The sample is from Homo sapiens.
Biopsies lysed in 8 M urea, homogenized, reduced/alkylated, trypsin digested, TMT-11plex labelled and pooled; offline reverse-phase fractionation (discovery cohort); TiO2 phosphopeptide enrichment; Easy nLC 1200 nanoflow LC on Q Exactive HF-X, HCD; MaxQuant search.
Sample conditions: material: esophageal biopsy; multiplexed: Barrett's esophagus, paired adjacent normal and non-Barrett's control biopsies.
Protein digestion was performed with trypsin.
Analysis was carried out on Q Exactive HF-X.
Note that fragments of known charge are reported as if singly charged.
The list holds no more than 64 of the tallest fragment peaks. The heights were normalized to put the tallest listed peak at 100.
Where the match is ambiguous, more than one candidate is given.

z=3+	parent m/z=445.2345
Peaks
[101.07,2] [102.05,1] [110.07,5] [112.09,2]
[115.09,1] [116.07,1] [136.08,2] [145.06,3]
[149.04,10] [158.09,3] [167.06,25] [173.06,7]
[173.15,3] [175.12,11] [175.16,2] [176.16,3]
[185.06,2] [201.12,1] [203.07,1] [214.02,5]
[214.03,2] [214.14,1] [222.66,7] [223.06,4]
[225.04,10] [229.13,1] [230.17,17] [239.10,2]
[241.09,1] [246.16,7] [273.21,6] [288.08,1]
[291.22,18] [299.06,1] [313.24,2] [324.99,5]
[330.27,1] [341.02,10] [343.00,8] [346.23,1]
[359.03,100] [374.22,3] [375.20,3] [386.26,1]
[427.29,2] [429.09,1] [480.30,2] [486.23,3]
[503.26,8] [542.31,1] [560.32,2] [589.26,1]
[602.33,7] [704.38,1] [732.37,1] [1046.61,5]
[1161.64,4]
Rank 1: GDDSK(+229.16)VQEAR (0.99)
Mods: a TMT 6/10/11-plex tag on K5
Formula: C51[13C]4H93N16[15N]O21
Calculated mass: 1332.6836 Da
Explained intensity: 26%
Cleavages seen: 8 of 9
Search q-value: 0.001
From protein: Phospholipid phosphatase 3 (PLPP3, O14495)
Protein's organism: Homo sapiens
Neutral mass: 1332.682 Da
Stretches of unproven order: G1-D2
Marked peaks:
175.12: y1
246.16: y2
375.20: y3
503.26: y4
602.33: y5
480.30: y6++
1046.61: y7
1161.64: y8
173.06: b2
288.08: b3
732.37: b5
158.09: y1-NH3
229.13: y2-NH3
486.23: y4-NH3
145.06: a2
704.38: a5
101.07: imm. Q
102.05: imm. E
112.09: imm. R-NH3
230.17: tag ion